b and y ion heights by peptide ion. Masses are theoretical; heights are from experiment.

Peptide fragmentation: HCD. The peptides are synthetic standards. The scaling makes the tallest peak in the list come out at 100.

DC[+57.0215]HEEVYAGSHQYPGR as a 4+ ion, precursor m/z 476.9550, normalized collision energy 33
peak(165.100, 1.0) [y3++]
peak(175.119, 11.0) [y1+]
peak(232.140, 3.0) [y2+]
peak(276.065, 1.0) [b2+]
peak(329.193, 33.0) [y3+]
peak(336.108, 6.0) [b5++]
peak(379.191, 36.0) [y6++]
peak(413.124, 13.0) [b3+]
peak(422.707, 11.0) [y7++]
peak(451.217, 56.0) [y8++]
peak(486.736, 100.0) [y9++]
peak(492.257, 37.0) [y4+]
peak(542.166, 24.0) [b4+]
peak(568.268, 53.0) [y10++]
peak(617.802, 2.0) [y11++]
peak(620.315, 38.0) [y5+]
peak(671.209, 66.0) [b5+]
peak(757.374, 8.0) [y6+]
peak(770.277, 32.0) [b6+]
peak(844.406, 2.0) [y7+]
peak(901.427, 9.0) [y8+]
peak(933.341, 3.0) [b7+]
peak(972.465, 4.0) [y9+]

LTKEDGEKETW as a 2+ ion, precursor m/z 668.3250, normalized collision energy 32
peak(205.097, 73.0) [y1+]
peak(215.139, 28.0) [b2+]
peak(306.145, 82.0) [y2+]
peak(343.234, 7.0) [b3+]
peak(387.187, 5.0) [b7++]
peak(435.187, 4.0) [y3+]
peak(472.277, 31.0) [b4+]
peak(515.756, 11.0) [b9++]
peak(561.259, 100.0) [y9++]
peak(563.282, 31.0) [y4+]
peak(566.280, 32.0) [b10++]
peak(587.304, 19.0) [b5+]
peak(611.783, 62.0) [y10++]
peak(644.325, 4.0) [b6+]
peak(692.325, 4.0) [y5+]
peak(749.346, 34.0) [y6+]
peak(773.368, 18.0) [b7+]
peak(864.373, 43.0) [y7+]
peak(901.463, 13.0) [b8+]
peak(993.416, 60.0) [y8+]
peak(1030.505, 19.0) [b9+]
peak(1121.511, 36.0) [y9+]
peak(1131.553, 16.0) [b10+]
peak(1222.559, 9.0) [y10+]

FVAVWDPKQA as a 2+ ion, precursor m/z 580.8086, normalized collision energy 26
peak(218.114, 7.0) [y2+]
peak(247.144, 63.0) [b2+]
peak(318.181, 63.0) [b3+]
peak(346.208, 4.0) [y3+]
peak(372.687, 4.0) [y6++]
peak(417.250, 15.0) [b4+]
peak(422.222, 2.0) [y7++]
peak(443.261, 82.0) [y4+]
peak(457.740, 1.0) [y8++]
peak(558.288, 16.0) [y5+]
peak(603.329, 4.0) [b5+]
peak(718.356, 5.0) [b6+]
peak(744.367, 64.0) [y6+]
peak(843.436, 28.0) [y7+]
peak(914.473, 100.0) [y8+]
peak(943.504, 2.0) [b8+]
peak(1013.541, 5.0) [y9+]

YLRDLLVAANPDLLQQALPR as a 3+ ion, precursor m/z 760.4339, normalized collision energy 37
peak(175.119, 33.0) [y1+]
peak(272.172, 100.0) [y2+]
peak(277.155, 3.0) [b2+]
peak(385.256, 29.0) [y3+]
peak(387.729, 3.0) [b6++]
peak(433.256, 5.0) [b3+]
peak(437.263, 3.0) [b7++]
peak(456.293, 36.0) [y4+]
peak(472.782, 4.0) [b8++]
peak(508.300, 2.0) [b9++]
peak(548.283, 13.0) [b4+]
peak(575.833, 5.0) [y10++]
peak(584.352, 46.0) [y5+]
peak(661.367, 19.0) [b5+]
peak(712.410, 78.0) [y6+]
peak(774.451, 77.0) [b6+]
peak(825.494, 60.0) [y7+]
peak(873.519, 63.0) [b7+]
peak(938.578, 65.0) [y8+]
peak(944.556, 49.0) [b8+]
peak(1015.594, 40.0) [b9+]
peak(1053.605, 27.0) [y9+]
peak(1058.615, 4.0) [y19++]
peak(1129.636, 54.0) [b10+]
peak(1150.658, 84.0) [y10+]
peak(1264.701, 11.0) [y11+]
peak(1335.738, 4.0) [y12+]
peak(1341.716, 21.0) [b12+]
peak(1406.775, 2.0) [y13+]
peak(1454.800, 3.0) [b13+]

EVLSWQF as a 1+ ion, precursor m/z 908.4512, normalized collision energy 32
peak(229.118, 100.0) [b2+]
peak(294.145, 59.0) [y2+]
peak(342.202, 31.0) [b3+]
peak(429.234, 42.0) [b4+]
peak(480.224, 23.0) [y3+]

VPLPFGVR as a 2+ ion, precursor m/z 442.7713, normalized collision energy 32
peak(175.119, 4.0) [y1+]
peak(197.128, 21.0) [b2+]
peak(288.169, 28.0) [y5++]
peak(310.213, 2.0) [b3+]
peak(331.209, 4.0) [y3+]
peak(344.711, 2.0) [y6++]
peak(393.237, 3.0) [y7++]
peak(478.277, 7.0) [y4+]
peak(575.330, 100.0) [y5+]
peak(688.414, 17.0) [y6+]
peak(785.467, 12.0) [y7+]

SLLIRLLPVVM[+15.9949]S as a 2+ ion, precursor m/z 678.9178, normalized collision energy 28
peak(201.123, 9.0) [b2+]
peak(253.085, 92.0) [y2+]
peak(314.207, 6.0) [b3+]
peak(352.154, 46.0) [y3+]
peak(405.284, 3.0) [b7++]
peak(451.222, 2.0) [y4+]
peak(453.810, 18.0) [b8++]
peak(503.345, 11.0) [b9++]
peak(548.275, 98.0) [y5+]
peak(552.879, 14.0) [b10++]
peak(583.393, 5.0) [b5+]
peak(626.396, 10.0) [b11++]
peak(661.359, 4.0) [y6+]
peak(696.477, 7.0) [b6+]
peak(809.561, 100.0) [b7+]
peak(906.614, 1.0) [b8+]
peak(930.544, 3.0) [y8+]
peak(1005.682, 41.0) [b9+]
peak(1043.628, 2.0) [y9+]
peak(1104.750, 49.0) [b10+]
peak(1156.712, 3.0) [y10+]

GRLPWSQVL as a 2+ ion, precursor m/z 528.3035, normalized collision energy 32
peak(132.102, 19.0) [y1+]
peak(214.130, 4.0) [b2+]
peak(231.170, 14.0) [y2+]
peak(305.677, 10.0) [b5++]
peak(327.214, 10.0) [b3+]
peak(349.193, 7.0) [b6++]
peak(413.222, 11.0) [b7++]
peak(424.267, 3.0) [b4+]
peak(462.756, 5.0) [b8++]
peak(610.346, 25.0) [b5+]
peak(697.378, 15.0) [b6+]
peak(825.437, 100.0) [b7+]
peak(924.505, 15.0) [b8+]

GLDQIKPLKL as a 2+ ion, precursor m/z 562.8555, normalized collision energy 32
peak(132.102, 27.0) [y1+]
peak(171.113, 81.0) [b2+]
peak(260.197, 74.0) [y2+]
peak(286.140, 47.0) [b3+]
peak(373.281, 8.0) [y3+]
peak(414.198, 55.0) [b4+]
peak(470.334, 100.0) [y4+]
peak(477.803, 62.0) [y8++]
peak(527.282, 29.0) [b5+]
peak(534.345, 17.0) [y9++]
peak(598.429, 97.0) [y5+]
peak(711.513, 52.0) [y6+]
peak(752.430, 12.0) [b7+]
peak(839.571, 24.0) [y7+]
peak(865.514, 51.0) [b8+]
peak(954.598, 93.0) [y8+]

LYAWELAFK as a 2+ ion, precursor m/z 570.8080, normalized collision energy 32
peak(147.113, 10.0) [y1+]
peak(277.155, 69.0) [b2+]
peak(294.181, 26.0) [y2+]
peak(348.192, 11.0) [b3+]
peak(365.218, 31.0) [y3+]
peak(397.216, 3.0) [y6++]
peak(478.302, 28.0) [y4+]
peak(514.266, 2.0) [y8++]
peak(607.345, 25.0) [y5+]
peak(663.314, 2.0) [b5+]
peak(793.424, 36.0) [y6+]
peak(864.461, 100.0) [y7+]
peak(1027.525, 22.0) [y8+]